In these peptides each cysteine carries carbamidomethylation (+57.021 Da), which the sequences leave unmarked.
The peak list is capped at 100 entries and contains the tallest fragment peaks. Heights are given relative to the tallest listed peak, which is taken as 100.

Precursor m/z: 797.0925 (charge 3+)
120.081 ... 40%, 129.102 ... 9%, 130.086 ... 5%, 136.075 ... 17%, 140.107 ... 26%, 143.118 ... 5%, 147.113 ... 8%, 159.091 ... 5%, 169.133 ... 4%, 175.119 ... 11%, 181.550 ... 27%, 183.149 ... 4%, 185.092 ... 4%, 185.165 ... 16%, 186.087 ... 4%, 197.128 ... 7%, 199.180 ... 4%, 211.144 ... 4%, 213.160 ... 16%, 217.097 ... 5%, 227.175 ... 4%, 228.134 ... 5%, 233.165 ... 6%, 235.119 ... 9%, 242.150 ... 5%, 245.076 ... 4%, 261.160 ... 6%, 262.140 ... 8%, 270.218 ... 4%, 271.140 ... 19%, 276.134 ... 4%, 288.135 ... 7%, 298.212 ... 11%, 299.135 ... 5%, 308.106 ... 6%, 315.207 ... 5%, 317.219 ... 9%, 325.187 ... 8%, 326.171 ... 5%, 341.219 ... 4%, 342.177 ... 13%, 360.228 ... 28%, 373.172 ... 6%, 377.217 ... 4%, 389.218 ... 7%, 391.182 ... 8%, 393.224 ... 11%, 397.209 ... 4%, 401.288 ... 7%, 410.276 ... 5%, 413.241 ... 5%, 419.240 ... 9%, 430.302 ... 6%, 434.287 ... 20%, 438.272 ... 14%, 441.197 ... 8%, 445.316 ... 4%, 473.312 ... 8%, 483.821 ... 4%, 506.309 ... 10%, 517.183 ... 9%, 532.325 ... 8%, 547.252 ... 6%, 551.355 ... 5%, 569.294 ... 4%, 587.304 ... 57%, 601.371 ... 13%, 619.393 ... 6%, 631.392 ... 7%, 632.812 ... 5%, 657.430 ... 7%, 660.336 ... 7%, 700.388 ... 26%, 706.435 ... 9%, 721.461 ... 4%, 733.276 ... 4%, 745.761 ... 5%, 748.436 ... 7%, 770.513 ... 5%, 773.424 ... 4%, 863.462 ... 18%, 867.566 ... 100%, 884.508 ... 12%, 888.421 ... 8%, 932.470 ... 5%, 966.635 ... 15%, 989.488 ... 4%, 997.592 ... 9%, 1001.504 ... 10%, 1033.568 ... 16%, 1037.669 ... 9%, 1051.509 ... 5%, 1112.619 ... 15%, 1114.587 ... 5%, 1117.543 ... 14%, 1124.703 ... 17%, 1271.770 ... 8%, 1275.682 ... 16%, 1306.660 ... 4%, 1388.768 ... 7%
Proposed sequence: AAQAPSSFQLLYDLK[Propionyl]LPVEDK [90%]
Elemental formula: C110H173N25O34
Calculated monoisotopic mass: 2388.2577 Da
Mass error: -0.8 ppm
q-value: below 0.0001
Taxon: Homo sapiens
Residues whose order the peaks leave open: A1-Q3, P5-Q9, P17-V18
Peak identities:
ion	m/z
imm. F	120.081
y(1)-H2O+	129.102
y(1)-NH3+	130.086
imm. Y	136.075
y(1)+	147.113
y(2)+	262.140
b(3)+	271.140
internal-PVE	326.171
b(4)+	342.177
y(3)-H2O+	373.172
internal-FQL	389.218
y(3)+	391.182
internal-DLK[Propionyl]	413.241
internal-PVED	441.197
internal-PSSFQ	547.252
y(5)-H2O+	569.294
y(5)+	587.304
internal-PSSFQL	660.336
y(6)+	700.388
y(7)+	884.508
b(9)+	888.421
y(8)+	997.592
b(10)+	1001.504
y(9)+	1112.619
b(11)+	1114.587
y(10)+	1275.682
y(11)+	1388.768

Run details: The study's record names Escherichia coli and Homo sapiens. Sample details: strain: A549; material: cells; treatment: no fixation; dose: 1 mM labeling reagent; time: 30 min labeling; medium: Ham's F-12K with 10% FBS. Protein cleavage by trypsin. Setup: Orbitrap Eclipse, HCD.